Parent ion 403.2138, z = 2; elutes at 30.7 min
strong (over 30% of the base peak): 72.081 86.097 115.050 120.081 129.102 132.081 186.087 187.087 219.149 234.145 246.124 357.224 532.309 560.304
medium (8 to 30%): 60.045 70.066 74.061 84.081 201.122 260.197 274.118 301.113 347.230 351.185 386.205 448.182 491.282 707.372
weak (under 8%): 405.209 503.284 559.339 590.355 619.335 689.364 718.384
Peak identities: y(2) = 234.15 | y(3) = 347.23 | y(5) = 532.31 | y(6) = 718.38 | b(2) = 274.12 | y(1)-H2O = 129.10 | y(6)-NH3^2 = 351.19 | a(1) = 60.05 | a(2) = 246.12 | int(GQLS) = 386.21 | Imm-K-NH3 = 84.08 | Imm-L/I = 86.10
ID: SWGQLSK (90%)
Mods: none; Molecular formula: C36H56N10O11; Calculated monoisotopic mass: 804.4130 Da; Precursor error: +0.1 ppm; Explained intensity: 38%; Bond coverage: 4 of 6; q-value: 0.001; Protein match: Zinc finger protein 646 (Zfp646, Q6NV66); Protein's organism: Mus musculus; Neutral mass: 804.413 Da; Order not shown by the fragments: G3-Q4, S6-K7

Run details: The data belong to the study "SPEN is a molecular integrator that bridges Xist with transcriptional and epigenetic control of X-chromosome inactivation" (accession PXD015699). The sample is from Mus musculus. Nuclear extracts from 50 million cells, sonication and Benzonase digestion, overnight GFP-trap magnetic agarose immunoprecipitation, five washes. Sample details: material: nuclear extract; extract: GFP-trap immunoprecipitate. The digest was prepared with trypsin. The fragmentation method was HCD, and the measurements were made on Q Exactive HF-X.